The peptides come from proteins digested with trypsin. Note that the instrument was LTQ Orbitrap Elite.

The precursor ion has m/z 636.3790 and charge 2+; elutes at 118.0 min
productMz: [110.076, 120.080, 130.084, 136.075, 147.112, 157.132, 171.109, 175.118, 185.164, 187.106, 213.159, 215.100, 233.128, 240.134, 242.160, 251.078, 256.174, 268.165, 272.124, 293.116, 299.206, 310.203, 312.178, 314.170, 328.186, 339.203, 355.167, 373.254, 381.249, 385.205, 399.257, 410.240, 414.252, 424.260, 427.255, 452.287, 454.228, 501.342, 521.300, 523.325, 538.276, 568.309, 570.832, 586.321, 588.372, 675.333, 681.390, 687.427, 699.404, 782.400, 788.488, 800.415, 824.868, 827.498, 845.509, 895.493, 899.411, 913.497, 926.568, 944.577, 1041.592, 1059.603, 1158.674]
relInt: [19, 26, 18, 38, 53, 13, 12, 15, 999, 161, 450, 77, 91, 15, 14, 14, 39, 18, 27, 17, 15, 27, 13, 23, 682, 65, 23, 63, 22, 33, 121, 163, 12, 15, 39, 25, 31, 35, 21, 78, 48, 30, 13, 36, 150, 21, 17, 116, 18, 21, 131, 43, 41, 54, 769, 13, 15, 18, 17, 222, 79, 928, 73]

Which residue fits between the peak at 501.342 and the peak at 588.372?
Observed difference: 87.030. Matching residue: serine (S). Residue mass: 87.032.

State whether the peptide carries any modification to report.
Negative.

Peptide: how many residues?
12 residues in total.

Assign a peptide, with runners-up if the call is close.
LVDVGTVSQLLK
Match confidence: almost certain

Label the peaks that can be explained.
147.112: y1, 501.342: y4, 588.372: y5, 788.488: y7, 845.509: y8, 944.577: y9, 1059.603: y10, 1158.674: y11, 213.159: b2, 328.186: b3, 427.255: b4, 130.084: y1-NH3, 827.498: y8-H2O, 414.252: y8-H2O++, 926.568: y9-H2O, 1041.592: y10-H2O, 521.300: y10-H2O++, 570.832: y11-H2O++, 185.164: a2, 399.257: a4, 187.106: internal VS, 272.124: internal DVG, 314.170: internal VDV